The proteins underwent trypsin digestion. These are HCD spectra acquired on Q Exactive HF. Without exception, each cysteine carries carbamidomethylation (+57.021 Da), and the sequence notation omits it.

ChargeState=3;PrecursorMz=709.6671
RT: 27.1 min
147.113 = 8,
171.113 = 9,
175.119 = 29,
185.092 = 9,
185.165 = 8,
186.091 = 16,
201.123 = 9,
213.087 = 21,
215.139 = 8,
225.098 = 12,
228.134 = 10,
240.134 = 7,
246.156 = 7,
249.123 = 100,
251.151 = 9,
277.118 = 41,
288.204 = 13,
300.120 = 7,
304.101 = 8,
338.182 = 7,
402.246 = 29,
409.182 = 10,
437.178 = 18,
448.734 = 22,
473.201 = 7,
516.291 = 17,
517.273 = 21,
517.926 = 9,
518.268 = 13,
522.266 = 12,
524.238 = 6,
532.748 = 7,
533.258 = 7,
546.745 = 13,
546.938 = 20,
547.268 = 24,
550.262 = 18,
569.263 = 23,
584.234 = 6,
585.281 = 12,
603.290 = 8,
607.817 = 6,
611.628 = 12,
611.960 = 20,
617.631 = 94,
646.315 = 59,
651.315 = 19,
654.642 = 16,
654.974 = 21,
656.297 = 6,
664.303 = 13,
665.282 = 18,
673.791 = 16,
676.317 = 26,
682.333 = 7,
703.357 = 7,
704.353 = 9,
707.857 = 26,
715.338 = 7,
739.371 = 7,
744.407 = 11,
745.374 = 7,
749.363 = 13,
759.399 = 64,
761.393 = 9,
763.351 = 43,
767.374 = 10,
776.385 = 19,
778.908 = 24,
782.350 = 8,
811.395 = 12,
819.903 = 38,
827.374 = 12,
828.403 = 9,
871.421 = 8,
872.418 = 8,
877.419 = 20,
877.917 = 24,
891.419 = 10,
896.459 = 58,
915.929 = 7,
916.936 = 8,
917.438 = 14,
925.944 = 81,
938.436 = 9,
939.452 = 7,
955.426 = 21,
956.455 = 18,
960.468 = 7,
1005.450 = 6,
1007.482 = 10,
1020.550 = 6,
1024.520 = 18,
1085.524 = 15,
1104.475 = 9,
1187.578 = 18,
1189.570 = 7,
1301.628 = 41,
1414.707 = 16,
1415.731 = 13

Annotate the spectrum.
175.12: y1; 288.20: y2; 402.25: y3; 517.27: y4; 646.32: y5; 759.40: y6; 896.46: y7; 448.73: y7^2; 1024.52: y8; 1187.58: y9; 1301.63: y10; 651.32: y10^2; 1414.71: y11; 707.86: y11^2; 776.39: y12^2; 819.90: y13^2; 877.42: y14^2; 585.28: y14^3; 925.94: y15^2; 617.63: y15^3; 277.12: b2; 1007.48: y8-NH3; 811.40: y13-NH3^2; 916.94: y15-H2O^2; 917.44: y15-NH3^2; 249.12: a2; 185.09: internal-PD-CO; 213.09: internal-PD; 225.10: internal-SH; 228.13: internal-LN; 251.15: internal-HL; 300.12: internal-PDS; 338.18: internal-SHL; 437.18: internal-PDSH; 550.26: internal-PDSHL; 664.30: internal-PDSHLN; 877.92: y14^2+i

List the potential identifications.
1. FEPDSHLNYQHLEDNIR (99%)